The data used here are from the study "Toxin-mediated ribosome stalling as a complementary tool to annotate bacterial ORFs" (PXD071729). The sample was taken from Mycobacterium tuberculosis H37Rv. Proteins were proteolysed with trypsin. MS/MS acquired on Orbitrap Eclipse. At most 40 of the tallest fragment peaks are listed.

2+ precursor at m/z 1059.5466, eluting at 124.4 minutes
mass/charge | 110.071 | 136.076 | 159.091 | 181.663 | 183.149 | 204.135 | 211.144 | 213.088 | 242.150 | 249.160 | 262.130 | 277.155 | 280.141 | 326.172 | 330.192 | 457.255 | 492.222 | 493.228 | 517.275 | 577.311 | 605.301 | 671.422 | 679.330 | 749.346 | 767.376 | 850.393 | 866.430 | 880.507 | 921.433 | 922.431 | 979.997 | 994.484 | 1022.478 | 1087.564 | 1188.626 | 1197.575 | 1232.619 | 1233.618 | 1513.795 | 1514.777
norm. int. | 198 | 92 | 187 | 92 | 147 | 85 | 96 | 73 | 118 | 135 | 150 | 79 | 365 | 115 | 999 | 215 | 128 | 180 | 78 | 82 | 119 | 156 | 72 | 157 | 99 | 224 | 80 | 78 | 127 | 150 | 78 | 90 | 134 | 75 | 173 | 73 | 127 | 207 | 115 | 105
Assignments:
m/z 671.422: y7
m/z 1087.564: y11
m/z 1188.626: y12
m/z 1513.795: y15
m/z 280.141: b3
m/z 492.222: b5
m/z 605.301: b6
m/z 979.997: y19-NH3²⁺
m/z 262.130: b3-H2O
m/z 577.311: a6
m/z 326.172: int. PDL
m/z 110.071: Imm-H
First choice: AAHPDLPIDTATEDIVGVAGR (90%)
PTMs: none; Calculated mass: 2117.0753 Da; Precursor error: +1.6 ppm; Share of listed intensity explained: 29%; Cleavages seen: 6 of 20; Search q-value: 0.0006; Measured neutral mass: 2117.079 Da; Order not fixed by the main ion series: A1-H3, P4-D5, P7-D9, A11-D14, I15-R21
Probably co-isolated: LQADTTHVQSLQDFWGDPLTATGAQSSDGK/3 at m/z 1058.84, with y2 204.135, b2 242.150, y5 493.228, y8 749.346, b7 767.376, y9 850.393, y10 921.433, y11 1022.478, y13 1232.619